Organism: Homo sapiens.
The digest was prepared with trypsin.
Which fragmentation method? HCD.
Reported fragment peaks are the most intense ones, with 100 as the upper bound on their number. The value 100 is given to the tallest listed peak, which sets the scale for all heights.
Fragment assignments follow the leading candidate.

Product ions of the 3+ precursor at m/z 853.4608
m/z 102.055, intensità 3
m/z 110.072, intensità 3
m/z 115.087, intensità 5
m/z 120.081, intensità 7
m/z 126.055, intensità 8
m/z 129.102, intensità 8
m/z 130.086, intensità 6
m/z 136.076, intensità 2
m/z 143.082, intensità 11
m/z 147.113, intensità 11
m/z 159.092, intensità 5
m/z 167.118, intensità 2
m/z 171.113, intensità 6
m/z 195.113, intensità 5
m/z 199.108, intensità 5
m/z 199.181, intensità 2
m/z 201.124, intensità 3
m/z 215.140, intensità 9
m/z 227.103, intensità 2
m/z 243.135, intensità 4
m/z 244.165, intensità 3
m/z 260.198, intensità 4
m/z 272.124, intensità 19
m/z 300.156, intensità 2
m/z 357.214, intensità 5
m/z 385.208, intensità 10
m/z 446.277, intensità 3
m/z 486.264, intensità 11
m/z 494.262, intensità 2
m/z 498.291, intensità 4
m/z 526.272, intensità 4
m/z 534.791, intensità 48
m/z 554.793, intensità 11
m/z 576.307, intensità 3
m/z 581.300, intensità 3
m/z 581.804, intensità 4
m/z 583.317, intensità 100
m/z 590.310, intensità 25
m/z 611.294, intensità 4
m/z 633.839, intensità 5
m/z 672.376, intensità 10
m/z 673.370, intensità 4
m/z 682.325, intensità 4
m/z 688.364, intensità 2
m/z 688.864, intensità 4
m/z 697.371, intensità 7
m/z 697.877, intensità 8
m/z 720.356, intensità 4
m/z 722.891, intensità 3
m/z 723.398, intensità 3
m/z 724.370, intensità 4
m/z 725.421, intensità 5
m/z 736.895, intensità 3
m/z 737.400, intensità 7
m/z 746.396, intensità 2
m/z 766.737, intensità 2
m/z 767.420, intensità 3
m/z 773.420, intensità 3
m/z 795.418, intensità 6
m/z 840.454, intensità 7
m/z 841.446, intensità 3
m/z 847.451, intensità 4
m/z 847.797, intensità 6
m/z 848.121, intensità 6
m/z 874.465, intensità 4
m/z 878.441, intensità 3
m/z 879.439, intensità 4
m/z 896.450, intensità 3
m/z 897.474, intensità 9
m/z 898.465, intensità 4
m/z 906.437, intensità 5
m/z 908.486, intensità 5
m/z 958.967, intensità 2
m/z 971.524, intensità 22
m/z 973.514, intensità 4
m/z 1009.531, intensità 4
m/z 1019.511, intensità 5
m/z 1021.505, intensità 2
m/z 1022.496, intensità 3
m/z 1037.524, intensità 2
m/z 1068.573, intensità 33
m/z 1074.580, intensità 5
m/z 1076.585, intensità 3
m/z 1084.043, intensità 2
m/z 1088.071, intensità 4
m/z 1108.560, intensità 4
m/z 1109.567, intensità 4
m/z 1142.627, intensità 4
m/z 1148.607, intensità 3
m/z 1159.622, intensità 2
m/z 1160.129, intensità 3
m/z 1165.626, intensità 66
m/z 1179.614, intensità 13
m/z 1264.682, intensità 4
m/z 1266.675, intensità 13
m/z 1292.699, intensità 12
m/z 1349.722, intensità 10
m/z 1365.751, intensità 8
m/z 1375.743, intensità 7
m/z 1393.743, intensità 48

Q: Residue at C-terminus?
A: Lysine, K.

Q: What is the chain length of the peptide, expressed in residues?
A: Peptide length = 24 residues.

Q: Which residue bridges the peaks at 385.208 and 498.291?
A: The difference is 113.083, which corresponds to leucine or isoleucine (L/I), residue mass 113.084.

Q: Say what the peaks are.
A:
- y1, 147.113
- y2, 260.198
- y3, 446.277
- y5, 672.376
- y6, 773.420
- y7, 874.465
- y8, 971.524
- y8²⁺, 486.264
- y9, 1068.573
- y9²⁺, 534.791
- y10, 1165.626
- y10²⁺, 583.317
- y11, 1266.675
- y11²⁺, 633.839
- b2, 143.082
- b3, 272.124
- b4, 385.208
- b5, 498.291
- b8, 840.454
- b9, 897.474
- b11²⁺, 554.793
- b12, 1179.614
- b12²⁺, 590.310
- b13, 1292.699
- b14, 1393.743
- b14²⁺, 697.371
- y1-H2O, 129.102
- y1-NH3, 130.086
- y9-NH3²⁺, 526.272
- y10-NH3, 1148.607
- b12-H2O²⁺, 581.300
- b12-NH3²⁺, 581.804
- b14-H2O, 1375.743
- b14-H2O²⁺, 688.364
- b14-NH3²⁺, 688.864
- b15-H2O²⁺, 736.895
- a2, 115.087
- a4, 357.214
- a14, 1365.751
- prec-H2O³⁺, 847.451
- int(PP-CO), 167.118
- int(TP-CO), 171.113
- int(PP), 195.113
- int(TP), 199.108
- int(LT), 215.140
- int(PE), 227.103
- int(EI), 243.135
- int(PTT), 300.156
- int(PPPTT), 494.262
- immonium E, 102.055
- immonium W, 159.092
- b14²⁺ iso1, 697.877

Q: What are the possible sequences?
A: AAEILARDGPNALTPPPTTPEWIK (99%)

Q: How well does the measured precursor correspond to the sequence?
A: Referenced to the computed m/z of 853.4586, the error is +2.6 ppm.

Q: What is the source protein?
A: Sodium/potassium-transporting ATPase subunit alpha-1 (ATP1A1, P05023), residues 68 to 91.

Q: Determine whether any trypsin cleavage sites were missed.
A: n = 1; after R7.

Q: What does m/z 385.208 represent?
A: You are looking at b4 at m/z 385.208, which corresponds to the first 4 residues (AAEI), charge 1+.